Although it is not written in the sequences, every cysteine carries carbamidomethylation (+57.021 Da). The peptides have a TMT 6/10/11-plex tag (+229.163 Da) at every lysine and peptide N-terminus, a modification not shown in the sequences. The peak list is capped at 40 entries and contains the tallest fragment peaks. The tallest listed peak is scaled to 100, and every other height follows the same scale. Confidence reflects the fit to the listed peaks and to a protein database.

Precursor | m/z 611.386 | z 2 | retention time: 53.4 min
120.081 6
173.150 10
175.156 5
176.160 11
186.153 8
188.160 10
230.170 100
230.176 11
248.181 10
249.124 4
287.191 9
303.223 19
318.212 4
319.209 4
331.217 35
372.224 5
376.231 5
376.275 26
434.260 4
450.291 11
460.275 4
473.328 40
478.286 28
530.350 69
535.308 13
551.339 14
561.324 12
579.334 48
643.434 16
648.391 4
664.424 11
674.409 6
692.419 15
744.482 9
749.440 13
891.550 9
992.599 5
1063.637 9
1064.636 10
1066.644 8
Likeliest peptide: TFTIGPK
Reliability: near certain
Competing matches: none
Modified residues: only the fixed ones | Monoisotopic mass: 1220.7535 Da | Bond coverage: 6 of 6 | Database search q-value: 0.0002 | Stretches of unproven order: none
Explained peaks:
120.081 6 F immonium
173.150 10 unassigned
175.156 5 unassigned
176.160 11 unassigned
186.153 8 unassigned
188.160 10 unassigned
230.170 100 tag ion
230.176 11 unassigned
248.181 10 unassigned
249.124 4 int FT
287.191 9 unassigned
303.223 19 a1
318.212 4 unassigned
319.209 4 unassigned
331.217 35 b1
372.224 5 unassigned
376.231 5 unassigned
376.275 26 y1
434.260 4 unassigned
450.291 11 a2
460.275 4 b2-18
473.328 40 y2
478.286 28 b2
530.350 69 y3
535.308 13 unassigned
551.339 14 a3
561.324 12 b3-18
579.334 48 b3
643.434 16 y4
648.391 4 unassigned
664.424 11 a4
674.409 6 b4-18
692.419 15 b4
744.482 9 y5
749.440 13 b5
891.550 9 y6
992.599 5 unassigned
1063.637 9 unassigned
1064.636 10 unassigned
1066.644 8 unassigned

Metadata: Source species: Mus musculus. Conditions of this sample: run type: fraction series; material: hippocampus; time: 12 months of age; extract: RIPA-insoluble fraction (8 M urea, 2% SDS); tmt mix: wild type and N40K transgenic; fraction: 30. enzyme=trypsin. How were the spectra acquired? On Q Exactive HF, using HCD.